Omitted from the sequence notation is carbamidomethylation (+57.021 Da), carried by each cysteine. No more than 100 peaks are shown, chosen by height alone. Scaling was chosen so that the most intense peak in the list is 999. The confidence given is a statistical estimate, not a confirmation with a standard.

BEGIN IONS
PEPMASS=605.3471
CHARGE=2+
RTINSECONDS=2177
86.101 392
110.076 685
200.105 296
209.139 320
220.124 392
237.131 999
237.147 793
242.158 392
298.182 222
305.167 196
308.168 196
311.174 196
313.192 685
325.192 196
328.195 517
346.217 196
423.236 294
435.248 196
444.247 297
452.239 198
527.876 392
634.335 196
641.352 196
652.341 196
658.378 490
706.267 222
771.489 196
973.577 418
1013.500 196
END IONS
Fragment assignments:
- y3+ +QAK, 346.217
- y6+ +QAL, 658.378
- y7+ +I, 771.489
- y9+ +TT, 973.577
- b2+ +VH, 237.131
- y3-H2O+, 328.195
- y6-NH3+, 641.352
- a2+, 209.139
- int. IQA, 313.192
- int. TTIQ, 444.247
Call: VHTTIQALQAK 90%
Precursor error: -6.7 ppm; Intensity explained: 42%; Bond coverage: 4 of 10; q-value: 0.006; Order not shown by the fragments: V1-H2, Q6-L8, Q9-K11

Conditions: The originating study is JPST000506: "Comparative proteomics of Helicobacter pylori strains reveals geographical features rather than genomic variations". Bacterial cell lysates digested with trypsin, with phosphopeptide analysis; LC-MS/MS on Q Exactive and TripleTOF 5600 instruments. Experimental condition: organism: Helicobacter pylori. Proteolysis was carried out with trypsin.